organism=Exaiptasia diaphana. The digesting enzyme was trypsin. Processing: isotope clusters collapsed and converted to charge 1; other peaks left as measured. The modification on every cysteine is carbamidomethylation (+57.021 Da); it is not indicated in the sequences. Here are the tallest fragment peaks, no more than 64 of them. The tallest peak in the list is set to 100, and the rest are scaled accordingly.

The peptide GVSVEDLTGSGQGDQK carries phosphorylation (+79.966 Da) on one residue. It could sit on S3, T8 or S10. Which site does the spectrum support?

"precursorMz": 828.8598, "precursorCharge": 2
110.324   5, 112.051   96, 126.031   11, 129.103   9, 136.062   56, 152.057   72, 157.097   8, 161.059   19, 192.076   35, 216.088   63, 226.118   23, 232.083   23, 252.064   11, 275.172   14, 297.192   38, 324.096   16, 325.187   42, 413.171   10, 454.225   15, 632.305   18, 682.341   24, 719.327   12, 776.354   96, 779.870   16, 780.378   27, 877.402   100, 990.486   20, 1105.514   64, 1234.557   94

The modification is placed on S3, which gives GVS[+79.9663]VEDLTGSGQGDQK. Judged by y9 at 877.402, y11 at 1105.514 and y12 at 1234.557, the fit is to S3 and not to T8. Looking at y8 at 776.354, y9 at 877.402 and y12 at 1234.557, the match is with S3, not with S10.

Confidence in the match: very strong
Ions assigned: 877.402 is y9, 776.354 is y8, 1234.557 is y12, 1105.514 is y11, 325.187 is b4-H3PO4, 780.378 is precursor-H3PO4++ 13C, 682.341 is b7-H3PO4, 226.118 is b3-H3PO4, 990.486 is y10, 632.305 is y6, 779.870 is precursor-H3PO4++, 324.096 is b3, 454.225 is b5-H3PO4, 275.172 is y2, 719.327 is y7, 129.103 is a2, 157.097 is b2